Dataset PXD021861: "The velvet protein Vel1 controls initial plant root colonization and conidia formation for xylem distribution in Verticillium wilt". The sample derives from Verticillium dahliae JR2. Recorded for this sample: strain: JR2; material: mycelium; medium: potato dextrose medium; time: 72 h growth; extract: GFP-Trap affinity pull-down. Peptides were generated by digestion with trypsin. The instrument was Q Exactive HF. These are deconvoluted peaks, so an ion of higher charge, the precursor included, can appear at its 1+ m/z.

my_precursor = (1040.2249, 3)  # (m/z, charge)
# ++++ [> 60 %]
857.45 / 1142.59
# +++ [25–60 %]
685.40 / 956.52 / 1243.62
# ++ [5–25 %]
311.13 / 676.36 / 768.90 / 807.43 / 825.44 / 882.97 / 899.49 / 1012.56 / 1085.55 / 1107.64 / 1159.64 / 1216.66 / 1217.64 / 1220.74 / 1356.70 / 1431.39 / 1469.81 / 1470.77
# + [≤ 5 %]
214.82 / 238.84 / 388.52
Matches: {"[Carbamidomethyl]-APGGKEPLPEGLFWLLLTGEVPTEQQVR": 0.25, "APGGK[Carbamidomethyl]EPLPEGLFWLLLTGEVPTEQQVR": 0.05}
Localization is not certain.
Observed mass: 3117.653 Da
What each peak is for the leading candidate: 857.45 is y7 | 956.52 is y8 +V | 1085.55 is y9 +E | 1142.59 is y10 +G | 1243.62 is y11 +T | 1356.70 is y12 +L | 1469.81 is y13 +L | 807.43 is b8 | 768.90 is b14++ | 825.44 is b15++ +L